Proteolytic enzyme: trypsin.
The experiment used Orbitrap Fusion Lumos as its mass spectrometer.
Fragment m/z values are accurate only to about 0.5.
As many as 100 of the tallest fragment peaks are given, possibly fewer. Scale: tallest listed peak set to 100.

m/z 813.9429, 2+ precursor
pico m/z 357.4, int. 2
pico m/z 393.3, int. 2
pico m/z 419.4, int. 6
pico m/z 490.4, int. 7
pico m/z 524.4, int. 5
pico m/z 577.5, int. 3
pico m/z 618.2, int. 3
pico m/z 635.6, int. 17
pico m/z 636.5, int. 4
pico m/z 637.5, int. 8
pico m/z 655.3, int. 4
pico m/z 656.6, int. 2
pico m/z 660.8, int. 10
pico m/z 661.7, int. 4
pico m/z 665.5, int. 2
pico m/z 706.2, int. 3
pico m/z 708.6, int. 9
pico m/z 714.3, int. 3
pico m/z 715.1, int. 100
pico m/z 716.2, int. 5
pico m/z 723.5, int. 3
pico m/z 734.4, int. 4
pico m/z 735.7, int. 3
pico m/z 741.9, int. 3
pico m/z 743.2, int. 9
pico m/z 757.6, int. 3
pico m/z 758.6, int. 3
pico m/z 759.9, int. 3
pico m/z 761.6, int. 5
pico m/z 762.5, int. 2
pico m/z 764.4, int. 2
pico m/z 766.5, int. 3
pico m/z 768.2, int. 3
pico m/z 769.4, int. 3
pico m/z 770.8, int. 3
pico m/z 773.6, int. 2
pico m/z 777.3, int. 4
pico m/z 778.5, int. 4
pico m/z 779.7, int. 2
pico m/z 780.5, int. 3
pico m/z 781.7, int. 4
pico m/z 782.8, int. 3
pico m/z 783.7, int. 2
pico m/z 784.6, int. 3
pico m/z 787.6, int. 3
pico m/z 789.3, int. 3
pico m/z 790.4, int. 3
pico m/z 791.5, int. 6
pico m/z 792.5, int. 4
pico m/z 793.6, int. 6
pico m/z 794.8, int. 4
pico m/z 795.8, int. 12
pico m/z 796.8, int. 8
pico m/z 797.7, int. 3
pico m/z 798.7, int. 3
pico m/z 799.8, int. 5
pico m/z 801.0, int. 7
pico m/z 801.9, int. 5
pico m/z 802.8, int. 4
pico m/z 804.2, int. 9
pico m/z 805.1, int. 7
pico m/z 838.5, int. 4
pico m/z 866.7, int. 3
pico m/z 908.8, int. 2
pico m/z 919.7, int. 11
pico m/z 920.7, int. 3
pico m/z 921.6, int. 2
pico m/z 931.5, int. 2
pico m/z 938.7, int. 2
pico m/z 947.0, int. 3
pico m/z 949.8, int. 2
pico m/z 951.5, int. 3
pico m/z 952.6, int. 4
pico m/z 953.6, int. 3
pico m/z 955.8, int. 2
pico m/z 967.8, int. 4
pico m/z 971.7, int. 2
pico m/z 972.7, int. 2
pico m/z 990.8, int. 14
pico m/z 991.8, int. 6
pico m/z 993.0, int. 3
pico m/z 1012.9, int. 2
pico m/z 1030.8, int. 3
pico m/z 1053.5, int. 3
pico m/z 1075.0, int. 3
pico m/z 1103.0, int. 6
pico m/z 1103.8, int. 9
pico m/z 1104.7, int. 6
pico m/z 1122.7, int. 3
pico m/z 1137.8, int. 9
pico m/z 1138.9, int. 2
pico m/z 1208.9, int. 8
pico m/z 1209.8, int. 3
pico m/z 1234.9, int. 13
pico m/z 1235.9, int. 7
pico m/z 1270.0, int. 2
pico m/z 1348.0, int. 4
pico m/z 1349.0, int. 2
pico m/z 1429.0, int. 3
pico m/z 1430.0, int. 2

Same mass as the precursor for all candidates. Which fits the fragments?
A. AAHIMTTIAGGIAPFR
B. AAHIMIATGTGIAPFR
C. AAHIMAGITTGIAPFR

B (AAHIMIATGTGIAPFR). Matched b and y ions: 14 for A, 20 for B and 16 for C.

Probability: 99%
Marked peaks:
419.4,y3
490.4,y4
524.4,b5
637.5,b6
660.8,y6
661.7,y6 isotope
708.6,b7
743.2,y14++
761.6,y7
762.5,y7 isotope
866.7,b9
919.7,y9
920.7,y9 isotope
949.8,b10-H2O
967.8,b10
972.7,y10-H2O
990.8,y10
991.8,y10 isotope
1103.8,y11
1104.7,y11 isotope
1137.8,b12
1138.9,b12 isotope
1208.9,b13
1209.8,b13 isotope
1234.9,y12
1235.9,y12 isotope
1348.0,y13
1349.0,y13 isotope